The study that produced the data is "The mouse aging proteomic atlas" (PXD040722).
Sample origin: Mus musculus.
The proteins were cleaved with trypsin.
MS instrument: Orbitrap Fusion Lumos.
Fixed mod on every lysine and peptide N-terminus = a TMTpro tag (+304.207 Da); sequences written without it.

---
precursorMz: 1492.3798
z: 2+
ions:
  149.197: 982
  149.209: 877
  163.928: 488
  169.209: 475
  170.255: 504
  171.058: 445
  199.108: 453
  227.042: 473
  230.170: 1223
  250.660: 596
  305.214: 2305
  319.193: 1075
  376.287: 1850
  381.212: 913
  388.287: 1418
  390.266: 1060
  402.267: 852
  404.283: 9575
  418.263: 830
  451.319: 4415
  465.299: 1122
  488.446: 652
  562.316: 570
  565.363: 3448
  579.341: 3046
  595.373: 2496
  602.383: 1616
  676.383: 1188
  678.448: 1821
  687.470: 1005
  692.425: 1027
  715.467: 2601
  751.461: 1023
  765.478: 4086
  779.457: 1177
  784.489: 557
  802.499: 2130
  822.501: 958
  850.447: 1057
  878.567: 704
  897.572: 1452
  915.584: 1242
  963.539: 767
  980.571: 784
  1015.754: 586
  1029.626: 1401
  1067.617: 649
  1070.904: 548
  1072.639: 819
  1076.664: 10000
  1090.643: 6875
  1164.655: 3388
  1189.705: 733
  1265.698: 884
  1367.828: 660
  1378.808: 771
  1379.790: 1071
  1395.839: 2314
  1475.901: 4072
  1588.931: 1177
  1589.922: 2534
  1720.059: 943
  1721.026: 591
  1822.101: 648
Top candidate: EELSSLKPILTPSTGAGVGSK (99%)
Calculated monoisotopic mass: 2982.7423 Da; Cleavages seen: 12 of 20; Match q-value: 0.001; Protein: Collagen alpha-3(VI) chain (Col6a3, E9PWQ3); Residues: 1208-1228; Organism: Mus musculus; Neutral mass: 2982.745 Da; Residues whose order the peaks leave open: E1-L3, P8-L10, T14-G15, G17-V18, G19-S20
Peak assignments: tag ion 305.214 | y(1) 451.319 | y(3) 595.373 | b(3) 676.383 | y(5) 751.461 | y(6) 822.501 | b(5) 850.447 | b(6) 963.539 | y(8) 980.571 | y(9) 1067.617 | b(15)-H2O^2 1072.639 | y(10) 1164.655 | y(11) 1265.698 | b(7) 1395.839 | y(14) 1588.931